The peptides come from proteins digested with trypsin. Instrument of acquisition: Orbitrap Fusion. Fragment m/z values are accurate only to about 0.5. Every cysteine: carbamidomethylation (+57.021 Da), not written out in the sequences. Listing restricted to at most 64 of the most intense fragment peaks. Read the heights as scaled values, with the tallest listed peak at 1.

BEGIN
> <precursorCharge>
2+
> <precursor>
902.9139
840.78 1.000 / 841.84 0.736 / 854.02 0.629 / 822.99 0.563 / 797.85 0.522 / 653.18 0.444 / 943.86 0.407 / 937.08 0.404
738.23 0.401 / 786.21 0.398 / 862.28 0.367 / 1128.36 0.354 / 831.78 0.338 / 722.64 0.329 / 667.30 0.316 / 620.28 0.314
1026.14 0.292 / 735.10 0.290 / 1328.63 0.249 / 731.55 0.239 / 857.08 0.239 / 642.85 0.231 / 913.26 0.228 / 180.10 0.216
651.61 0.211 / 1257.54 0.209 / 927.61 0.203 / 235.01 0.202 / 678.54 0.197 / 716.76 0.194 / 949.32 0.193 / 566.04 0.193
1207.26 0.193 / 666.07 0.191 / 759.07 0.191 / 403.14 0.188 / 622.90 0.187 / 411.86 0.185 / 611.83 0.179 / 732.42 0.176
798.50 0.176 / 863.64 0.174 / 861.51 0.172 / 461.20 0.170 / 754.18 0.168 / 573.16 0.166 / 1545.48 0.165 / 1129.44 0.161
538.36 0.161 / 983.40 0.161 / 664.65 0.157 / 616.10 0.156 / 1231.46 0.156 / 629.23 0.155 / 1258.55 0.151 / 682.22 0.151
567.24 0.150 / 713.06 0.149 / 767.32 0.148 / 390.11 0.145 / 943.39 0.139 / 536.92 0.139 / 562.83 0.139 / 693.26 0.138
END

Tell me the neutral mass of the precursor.
A neutral mass of 1803.813 Da follows from (m/z − 1.00728) × 2.

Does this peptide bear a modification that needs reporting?
Yes. What should be reported: oxidation on M2.

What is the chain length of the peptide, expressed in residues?
Length: 16 residues.

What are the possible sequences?
* LM(+15.99)SEAEYNLATYGNGR [high, 99%]

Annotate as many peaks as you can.
738.23 [y_7]; 1128.36 [y_10]; 667.30 [y_6]; 1328.63 [y_12]; 1257.54 [y_11]; 566.04 [y_5]; 403.14 [y_4]; 1129.44 [y_10 isotope]; 629.23 [y_11(2+)]; 1258.55 [y_11 isotope]

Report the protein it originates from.
Sulfatase-modifying factor enzyme domain-containing protein (Tery_0090, Q11A78), residues 326 to 341.

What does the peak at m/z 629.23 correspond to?
Peak at m/z 629.23, assigned y_11(2+): the last 11 residues (EYNLATYGNGR), charge 2+.

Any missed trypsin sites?
Zero missed sites.

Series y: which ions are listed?
y4, y5, y6, y7, y10, y11 and y12.